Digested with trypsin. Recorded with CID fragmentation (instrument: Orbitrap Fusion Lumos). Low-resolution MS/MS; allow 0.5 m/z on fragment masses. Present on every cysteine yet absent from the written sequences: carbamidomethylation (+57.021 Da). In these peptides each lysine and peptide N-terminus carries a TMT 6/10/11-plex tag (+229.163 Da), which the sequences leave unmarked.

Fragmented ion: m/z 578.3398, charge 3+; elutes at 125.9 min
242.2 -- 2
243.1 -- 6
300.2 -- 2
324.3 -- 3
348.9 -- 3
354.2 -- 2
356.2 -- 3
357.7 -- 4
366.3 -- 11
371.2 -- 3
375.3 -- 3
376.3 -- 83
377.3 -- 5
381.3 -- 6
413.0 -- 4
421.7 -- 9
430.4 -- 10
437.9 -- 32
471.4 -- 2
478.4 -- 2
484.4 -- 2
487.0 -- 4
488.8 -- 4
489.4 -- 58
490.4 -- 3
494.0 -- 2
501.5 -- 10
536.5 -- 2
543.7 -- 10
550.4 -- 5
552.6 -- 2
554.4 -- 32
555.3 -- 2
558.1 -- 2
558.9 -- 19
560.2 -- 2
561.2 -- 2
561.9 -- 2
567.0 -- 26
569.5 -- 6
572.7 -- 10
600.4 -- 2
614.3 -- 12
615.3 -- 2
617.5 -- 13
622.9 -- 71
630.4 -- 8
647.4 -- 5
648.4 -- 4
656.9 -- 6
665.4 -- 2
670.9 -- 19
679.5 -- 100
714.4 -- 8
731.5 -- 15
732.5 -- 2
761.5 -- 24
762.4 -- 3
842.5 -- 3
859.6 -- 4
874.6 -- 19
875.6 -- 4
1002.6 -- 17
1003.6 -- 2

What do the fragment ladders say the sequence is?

The precursor sits at m/z 578.3398 with charge 3+, so the neutral mass is 1731.998 Da.

Beginning at water plus a proton (19.018), read the y ions from the C-terminus:
y1 376.3: +357.3 = K(+229.16)
y2 489.4: +113.1 = L/I
y3 617.5: +128.1 = Q
y4 731.5: +114.0 = N
y5 859.6: +128.1 = Q
Gap between the last y ion and the whole peptide (MH+): 873.4 = a gap (residues unknown)

b series, read from the N-terminus, starting from a proton (1.007):
b? 630.4: +629.4 = a gap (residues unknown)
b? 761.5: +131.1 = M
b? 874.6: +113.1 = L/I
b? 1002.6: +128.0 = Q

Partial sequence: <629.4>MLQNQLK. I and L are not distinguished.

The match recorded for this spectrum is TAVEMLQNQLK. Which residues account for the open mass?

629.4 Da is [+229.1629]-TAVE, whose residues add up to 629.359.
Total: 1731.996 Da calculated, 1731.998 Da from the precursor.

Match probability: 0.99
Identified fragments: y4^2+ = 366.3, y1 = 376.3, y1 isotope = 377.3, b5^2+ = 381.3, y5^2+ = 430.4, b6^2+ = 437.9, y2-18 = 471.4, y6^2+ = 487.0, y2 = 489.4, y2 isotope = 490.4, b3 or b7^2+ = 501.5, y7^2+ = 552.6, b8^2+ = 558.9, parent-18^3+ = 572.7, y3 = 617.5, b9^2+ = 622.9, b4 = 630.4, b10^2+ = 679.5, y4 = 731.5, y4 isotope = 732.5, b5 = 761.5, b5 isotope = 762.4, y5-17 = 842.5, y5 = 859.6, b6 = 874.6, b6 isotope = 875.6, b7 = 1002.6, b7 isotope = 1003.6